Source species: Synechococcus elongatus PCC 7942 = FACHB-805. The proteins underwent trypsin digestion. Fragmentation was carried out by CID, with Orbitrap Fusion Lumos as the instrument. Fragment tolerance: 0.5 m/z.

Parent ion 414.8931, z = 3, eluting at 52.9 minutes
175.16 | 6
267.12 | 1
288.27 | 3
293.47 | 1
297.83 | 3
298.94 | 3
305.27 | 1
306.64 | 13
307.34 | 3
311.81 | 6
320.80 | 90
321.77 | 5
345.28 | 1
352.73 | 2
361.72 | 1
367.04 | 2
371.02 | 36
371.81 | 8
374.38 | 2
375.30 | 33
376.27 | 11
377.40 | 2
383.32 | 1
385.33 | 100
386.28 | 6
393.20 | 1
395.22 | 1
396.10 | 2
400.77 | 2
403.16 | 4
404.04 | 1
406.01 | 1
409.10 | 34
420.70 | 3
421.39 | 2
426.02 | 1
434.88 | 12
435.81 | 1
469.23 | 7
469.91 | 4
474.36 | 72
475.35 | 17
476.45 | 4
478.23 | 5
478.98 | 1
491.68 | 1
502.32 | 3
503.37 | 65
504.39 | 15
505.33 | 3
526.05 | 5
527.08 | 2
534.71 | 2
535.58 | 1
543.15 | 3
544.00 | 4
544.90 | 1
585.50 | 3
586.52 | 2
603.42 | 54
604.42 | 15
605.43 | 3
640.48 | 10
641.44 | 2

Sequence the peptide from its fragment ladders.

The precursor, m/z 414.8931 with charge state 3+, has neutral mass 1241.657 Da.

The y series goes from the C-terminus, and its starting value is water plus a proton (19.018):
y1 175.16: +156.14 = R
y2 288.27: +113.11 = L/I
y3 375.30: +87.03 = S
y4 474.36: +99.06 = V
y5 603.42: +129.06 = E
The whole peptide (MH+) lies 639.24 above the last y ion, matching a gap (residues unknown)

b series from the N-terminal end, starting value H+ (1.007):
b2 374.38: +373.37 = possibly G + S, after taking off the terminal +229.16 (order not shown)
b3 503.37: +128.99 = E
b4 640.48: +137.11 = H

What the steps support is [gap 373.37]EHEVSLR; they leave the rest open. Read L as L or I.

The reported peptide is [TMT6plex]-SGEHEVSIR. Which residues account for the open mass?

373.37 = [TMT6plex]-SG (calculated 373.216)
Its calculated mass is 1241.657 Da, and the precursor gives 1241.657.

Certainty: 0.99
Annotation: 175.16 [y1+] | 288.27 [y2+] | 320.80 [b4++] | 371.02 [y6++] | 374.38 [b2+] | 375.30 [y3+] | 376.27 [y3+ 13C] | 385.33 [b5++] | 409.10 [precursor-H2O+++] | 434.88 [b6++] | 474.36 [y4+] | 503.37 [b3+] | 504.39 [b3+ 13C] | 603.42 [y5+] | 604.42 [y5+ 13C] | 640.48 [b4+] | 641.44 [b4+ 13C]